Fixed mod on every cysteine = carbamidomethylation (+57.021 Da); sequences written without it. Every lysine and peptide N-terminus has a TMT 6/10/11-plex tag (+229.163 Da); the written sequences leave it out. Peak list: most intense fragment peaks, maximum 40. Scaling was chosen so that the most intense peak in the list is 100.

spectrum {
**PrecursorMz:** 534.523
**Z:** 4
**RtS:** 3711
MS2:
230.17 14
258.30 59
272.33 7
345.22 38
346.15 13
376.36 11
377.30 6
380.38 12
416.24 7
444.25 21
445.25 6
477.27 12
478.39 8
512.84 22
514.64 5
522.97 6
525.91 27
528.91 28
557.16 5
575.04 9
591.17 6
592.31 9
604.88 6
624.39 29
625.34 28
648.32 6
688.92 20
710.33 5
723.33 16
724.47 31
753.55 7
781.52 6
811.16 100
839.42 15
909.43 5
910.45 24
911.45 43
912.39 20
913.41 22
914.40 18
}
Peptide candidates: {"ELPRDFPYEEDSRPR": "high"}
Modified residues: only the fixed ones | Chemical formula: C91[13C]4H144N25[15N]O30 | Calculated monoisotopic mass: 2134.0646 Da | Intensity explained: 37% | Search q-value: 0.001 | Protein: Splicing factor 45 (Rbm17, Q8JZX4) | Protein's organism: Mus musculus | Neutral mass: 2134.063 Da
Peak annotations: [(272.33, "y_2 +PR"), (258.30, "y_4++ +SR"), (380.38, "y_6++ +ED"), (575.04, "y_9++ +PYE"), (648.32, "y_10++ +F"), (522.97, "y_12+++ +RD"), (624.39, "b_8++"), (688.92, "b_9++ +E"), (753.55, "b_10++ +E"), (811.16, "b_11++ +D"), (444.25, "a_2")]

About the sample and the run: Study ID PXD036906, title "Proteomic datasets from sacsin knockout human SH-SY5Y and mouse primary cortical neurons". The specimen is from Mus musculus. The digest was prepared with trypsin. MS2 fragmentation method: CID. MS2 resolution: low (0.5 m/z tolerance).